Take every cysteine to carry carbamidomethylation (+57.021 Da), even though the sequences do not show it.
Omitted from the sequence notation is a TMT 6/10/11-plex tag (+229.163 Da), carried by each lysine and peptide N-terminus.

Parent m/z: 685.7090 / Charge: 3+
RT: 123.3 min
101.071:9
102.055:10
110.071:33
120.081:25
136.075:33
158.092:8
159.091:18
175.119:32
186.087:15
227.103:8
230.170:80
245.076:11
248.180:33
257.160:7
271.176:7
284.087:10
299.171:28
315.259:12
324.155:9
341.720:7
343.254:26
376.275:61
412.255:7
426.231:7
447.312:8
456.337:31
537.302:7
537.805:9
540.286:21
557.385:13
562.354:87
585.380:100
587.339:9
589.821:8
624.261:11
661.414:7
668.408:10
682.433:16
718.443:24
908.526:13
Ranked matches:
- ILEPPEGQDEGVWK (confidence 99%)
Chemical formula: C88[13C]8H149N19[15N]2O28; Precursor mass error: -1.9 ppm; Bonds covered: 8 of 13; Protein's organism: Mus musculus; Precursor neutral mass: 2054.105 Da
Fragment ions: immonium Q 101.071 | immonium E 102.055 | internal GQ-CO 158.092 | immonium W 159.091 | internal GQ 186.087 | internal EP 227.103 | whole tag 230.170 | internal DE 245.076 | a1 315.259 | internal EPP 324.155 | b1 343.254 | y1 376.275 | b2 456.337 | a3 557.385 | y2 562.354 | b3 585.380 | internal PPEGQD 624.261 | b4 682.433 | y4 718.443 | b6 908.526

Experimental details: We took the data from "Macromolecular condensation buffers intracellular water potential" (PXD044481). The material is from Mus musculus. Lysis in urea, Lys-C/trypsin digestion, TMT10plex labelling, pooled, basic pH reverse-phase fractionation into 18 fractions, nanoLC-MS/MS on Q Exactive Plus, data-dependent acquisition. The sample: material: primary lung fibroblasts; tmt channels: control, hypoosmotic, hyperosmotic, low temperature, high temperature (duplicates) mixed in one run. The protein sample was treated with trypsin for digestion. Fragmented using HCD.